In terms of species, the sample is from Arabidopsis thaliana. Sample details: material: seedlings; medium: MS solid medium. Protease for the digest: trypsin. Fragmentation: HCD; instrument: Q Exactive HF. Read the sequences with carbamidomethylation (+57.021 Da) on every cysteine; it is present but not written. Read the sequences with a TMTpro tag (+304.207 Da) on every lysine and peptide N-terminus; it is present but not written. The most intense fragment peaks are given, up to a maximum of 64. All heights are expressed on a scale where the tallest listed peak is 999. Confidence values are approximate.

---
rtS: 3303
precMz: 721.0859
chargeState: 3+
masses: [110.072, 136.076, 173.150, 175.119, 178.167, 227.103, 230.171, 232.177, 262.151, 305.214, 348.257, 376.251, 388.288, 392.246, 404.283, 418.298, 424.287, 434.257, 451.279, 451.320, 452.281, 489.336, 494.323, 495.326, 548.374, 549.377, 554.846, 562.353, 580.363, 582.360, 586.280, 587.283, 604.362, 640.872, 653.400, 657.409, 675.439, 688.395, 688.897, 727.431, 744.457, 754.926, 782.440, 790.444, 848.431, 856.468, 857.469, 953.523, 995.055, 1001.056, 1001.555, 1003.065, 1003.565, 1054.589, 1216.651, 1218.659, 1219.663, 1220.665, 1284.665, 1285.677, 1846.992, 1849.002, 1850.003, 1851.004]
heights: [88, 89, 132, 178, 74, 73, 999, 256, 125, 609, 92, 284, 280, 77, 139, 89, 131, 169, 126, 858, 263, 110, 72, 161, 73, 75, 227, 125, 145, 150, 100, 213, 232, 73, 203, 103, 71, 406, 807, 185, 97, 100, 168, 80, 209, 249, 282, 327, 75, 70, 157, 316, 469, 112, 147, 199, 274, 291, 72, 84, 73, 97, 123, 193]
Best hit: AIDEDKVEAMK, very high, 99%
Elemental formula: C76[13C]21H164N16[15N]6O29S
Theoretical neutral mass: 2160.2282 Da
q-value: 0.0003
Matched peaks: 305.21 = intact tag, 348.26 = a1, 376.25 = b1, 451.32 = y1, 489.34 = b2, 582.36 = y2, 604.36 = b3, 640.87 = b6(2+), 653.40 = y3, 657.41 = y6(2+), 754.93 = b8(2+), 782.44 = y4, 790.44 = b9(2+), 848.43 = b5